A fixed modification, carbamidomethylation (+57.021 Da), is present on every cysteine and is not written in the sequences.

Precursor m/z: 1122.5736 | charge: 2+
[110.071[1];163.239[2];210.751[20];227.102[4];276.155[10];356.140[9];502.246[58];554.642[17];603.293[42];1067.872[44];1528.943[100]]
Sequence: VGSSTDLIVQHIEYVTPEEK
Estimated confidence: 0.60
Precursor neutral mass: 2243.133 Da
Matched peaks: 502.246 y4, 603.293 y5, 276.155 y2, 110.071 Imm-H

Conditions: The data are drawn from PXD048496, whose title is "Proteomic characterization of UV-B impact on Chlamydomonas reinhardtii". This sample is of Chlamydomonas reinhardtii origin. Sample conditions: material: cells, membrane-enriched pellet; treatment: UV-B; time: 16 h; medium: High Salt Medium. The peptides result from digestion with trypsin. The experiment used Q Exactive HF as its mass spectrometer.